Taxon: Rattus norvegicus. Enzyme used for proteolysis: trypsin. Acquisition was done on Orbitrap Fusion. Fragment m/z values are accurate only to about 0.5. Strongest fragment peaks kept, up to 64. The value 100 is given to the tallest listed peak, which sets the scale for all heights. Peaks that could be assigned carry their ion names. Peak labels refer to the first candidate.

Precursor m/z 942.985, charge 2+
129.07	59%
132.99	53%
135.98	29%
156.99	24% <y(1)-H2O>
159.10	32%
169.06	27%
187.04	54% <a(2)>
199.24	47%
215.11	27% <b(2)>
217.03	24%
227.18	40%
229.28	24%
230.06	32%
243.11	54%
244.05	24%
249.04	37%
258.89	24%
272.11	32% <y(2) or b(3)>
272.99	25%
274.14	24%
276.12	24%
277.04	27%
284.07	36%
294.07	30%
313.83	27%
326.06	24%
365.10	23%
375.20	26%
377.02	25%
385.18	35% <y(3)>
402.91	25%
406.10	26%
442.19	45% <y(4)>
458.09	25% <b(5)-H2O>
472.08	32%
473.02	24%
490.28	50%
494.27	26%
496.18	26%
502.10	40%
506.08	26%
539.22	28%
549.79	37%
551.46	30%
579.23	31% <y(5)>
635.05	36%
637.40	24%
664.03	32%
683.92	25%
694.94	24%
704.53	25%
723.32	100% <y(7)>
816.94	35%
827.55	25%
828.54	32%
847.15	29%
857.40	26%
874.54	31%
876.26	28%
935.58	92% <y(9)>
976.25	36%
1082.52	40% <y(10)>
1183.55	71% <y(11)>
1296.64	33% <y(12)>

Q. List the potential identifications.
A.
#1 VDGFGLLTFPDGSHGLPR [0.99]

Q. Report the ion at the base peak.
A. Ion: y(7). m/z: 723.32. Corresponds to the last 7 residues (GSHGLPR), charge 1+.

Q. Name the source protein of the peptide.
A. MORN repeat-containing protein 4 (Morn4, Q5BJS9), residues 94 to 111.

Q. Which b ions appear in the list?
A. b2.